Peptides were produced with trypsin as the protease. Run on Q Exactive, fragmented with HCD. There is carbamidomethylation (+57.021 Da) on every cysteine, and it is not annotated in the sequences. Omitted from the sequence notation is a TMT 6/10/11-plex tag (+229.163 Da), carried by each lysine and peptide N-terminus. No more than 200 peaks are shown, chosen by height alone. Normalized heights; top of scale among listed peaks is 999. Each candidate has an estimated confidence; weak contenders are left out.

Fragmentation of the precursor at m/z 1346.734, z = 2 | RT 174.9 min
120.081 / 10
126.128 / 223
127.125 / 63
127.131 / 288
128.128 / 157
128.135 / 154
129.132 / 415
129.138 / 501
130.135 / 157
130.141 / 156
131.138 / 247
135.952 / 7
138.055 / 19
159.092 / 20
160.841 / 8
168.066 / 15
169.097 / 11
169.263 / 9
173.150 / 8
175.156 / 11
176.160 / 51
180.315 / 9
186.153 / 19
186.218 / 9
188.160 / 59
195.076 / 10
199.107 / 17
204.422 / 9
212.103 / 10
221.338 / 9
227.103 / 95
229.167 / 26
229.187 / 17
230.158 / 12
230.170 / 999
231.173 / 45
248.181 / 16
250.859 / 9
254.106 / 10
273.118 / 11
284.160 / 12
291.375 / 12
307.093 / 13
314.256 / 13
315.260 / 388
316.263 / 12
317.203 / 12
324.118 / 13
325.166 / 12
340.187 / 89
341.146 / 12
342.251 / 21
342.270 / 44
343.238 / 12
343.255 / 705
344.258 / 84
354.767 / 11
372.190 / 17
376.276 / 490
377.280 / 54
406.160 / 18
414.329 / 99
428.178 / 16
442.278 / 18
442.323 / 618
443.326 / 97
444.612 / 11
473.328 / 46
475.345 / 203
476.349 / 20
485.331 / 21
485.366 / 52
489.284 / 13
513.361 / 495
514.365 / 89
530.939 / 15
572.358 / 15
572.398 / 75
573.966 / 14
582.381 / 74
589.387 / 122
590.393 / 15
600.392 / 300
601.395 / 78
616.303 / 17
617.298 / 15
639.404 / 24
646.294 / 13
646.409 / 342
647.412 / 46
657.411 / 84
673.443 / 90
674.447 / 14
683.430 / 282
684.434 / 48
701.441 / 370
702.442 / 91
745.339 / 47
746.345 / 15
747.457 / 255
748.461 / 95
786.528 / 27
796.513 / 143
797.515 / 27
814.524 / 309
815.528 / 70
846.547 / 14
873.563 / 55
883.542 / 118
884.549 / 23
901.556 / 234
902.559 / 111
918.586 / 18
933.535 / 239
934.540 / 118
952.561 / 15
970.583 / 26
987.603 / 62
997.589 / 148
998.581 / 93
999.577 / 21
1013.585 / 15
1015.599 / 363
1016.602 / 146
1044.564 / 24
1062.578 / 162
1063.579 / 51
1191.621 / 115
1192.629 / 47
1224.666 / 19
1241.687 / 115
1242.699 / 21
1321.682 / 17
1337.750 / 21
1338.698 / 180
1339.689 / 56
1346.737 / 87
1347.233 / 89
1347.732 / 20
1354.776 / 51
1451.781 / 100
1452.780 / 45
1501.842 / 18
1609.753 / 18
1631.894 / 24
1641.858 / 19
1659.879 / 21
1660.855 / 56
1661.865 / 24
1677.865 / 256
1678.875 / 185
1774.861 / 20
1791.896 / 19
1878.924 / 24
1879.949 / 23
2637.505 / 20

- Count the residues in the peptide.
  Its length is 20 residues.

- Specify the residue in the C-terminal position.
  The residue is lysine (K).

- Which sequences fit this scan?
  IVASTLSNPELFEEWTGNVK (99%)

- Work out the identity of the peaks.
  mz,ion
376.276,y(1)
475.345,y(2)
589.387,y(3)
646.409,y(4)
747.457,y(5)
933.535,y(6)
1062.578,y(7)
1191.621,y(8)
1338.698,y(9)
1451.781,y(10)
1677.865,y(12)
343.255,b(1)
442.323,b(2)
513.361,b(3)
600.392,b(4)
701.441,b(5)
814.524,b(6)
901.556,b(7)
1015.599,b(8)
1241.687,b(10)
1354.776,b(11)
1501.842,b(12)
572.358,y(3)-NH3
1044.564,y(7)-H2O
1660.855,y(12)-NH3
582.381,b(4)-H2O
683.430,b(5)-H2O
796.513,b(6)-H2O
883.542,b(7)-H2O
997.589,b(8)-H2O
1224.666,b(10)-NH3
315.260,a(1)
414.329,a(2)
485.366,a(3)
572.398,a(4)
673.443,a(5)
786.528,a(6)
873.563,a(7)
987.603,a(8)
1346.737,parent²⁺
199.107,int(PE-CO)
212.103,int(NP)
227.103,int(PE)
273.118,int(TGN)
340.187,int(PEL)
341.146,int(NPE)
372.190,int(TGNV)
406.160,int(FEE)
428.178,int(SNPE)
616.303,int(PELFE)
745.339,int(PELFEE)
120.081,immonium F
159.092,immonium W
230.170,tag ion
126.128,tag reporter
127.125,tag reporter
127.131,tag reporter
128.128,tag reporter
128.135,tag reporter
129.132,tag reporter
129.138,tag reporter
130.135,tag reporter
130.141,tag reporter
131.138,tag reporter
231.173,tag ion iso1
316.263,a(1) iso1
344.258,b(1) iso1
377.280,y(1) iso1
443.326,b(2) iso1
476.349,y(2) iso1
514.365,b(3) iso1
590.393,y(3) iso1
601.395,b(4) iso1
647.412,y(4) iso1
674.447,a(5) iso1
684.434,b(5)-H2O iso1
702.442,b(5) iso1
746.345,int(PELFEE) iso1
748.461,y(5) iso1
797.515,b(6)-H2O iso1
815.528,b(6) iso1
884.549,b(7)-H2O iso1
902.559,b(7) iso1
934.540,y(6) iso1
1016.602,b(8) iso1
1063.579,y(7) iso1
1192.629,y(8) iso1
1242.699,b(10) iso1
1347.233,parent²⁺ iso1
1347.732,parent²⁺ iso2
1452.780,y(10) iso1
1661.865,y(12)-NH3 iso1
1678.875,y(12) iso1

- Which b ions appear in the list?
  b1, b2, b3, b4, b5, b6, b7, b8, b10, b11 and b12.